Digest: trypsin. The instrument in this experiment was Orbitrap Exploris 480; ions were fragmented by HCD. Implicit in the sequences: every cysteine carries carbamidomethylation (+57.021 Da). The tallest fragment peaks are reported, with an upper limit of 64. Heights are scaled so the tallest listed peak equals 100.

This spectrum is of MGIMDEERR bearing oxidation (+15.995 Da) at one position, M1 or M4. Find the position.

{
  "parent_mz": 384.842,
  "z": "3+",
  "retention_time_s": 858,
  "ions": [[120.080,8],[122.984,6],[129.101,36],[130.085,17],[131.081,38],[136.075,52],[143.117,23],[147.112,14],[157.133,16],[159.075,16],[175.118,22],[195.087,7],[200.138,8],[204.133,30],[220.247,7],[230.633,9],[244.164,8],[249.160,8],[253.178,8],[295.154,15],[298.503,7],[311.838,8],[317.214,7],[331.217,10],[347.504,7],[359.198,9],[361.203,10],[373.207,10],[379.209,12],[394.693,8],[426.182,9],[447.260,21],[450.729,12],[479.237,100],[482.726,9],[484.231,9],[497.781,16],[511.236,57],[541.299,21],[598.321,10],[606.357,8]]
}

The ion evidence from y6++ at 426.182, y7++ at 482.726 and y8++ at 511.236 matches a modified M4 and not a modification on M1. The modified site is M4, giving MGIM[+15.9949]DEERR.

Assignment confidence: almost certain
Annotation:
| m/z | ion |
|---|---|
| 175.118 | y1+ |
| 230.633 | y3++ |
| 295.154 | y4++ |
| 331.217 | y2+ |
| 426.182 | y6++ |
| 450.729 | y7-CH4SO++ |
| 479.237 | y8-CH4SO++ |
| 482.726 | y7++ |
| 511.236 | y8++ |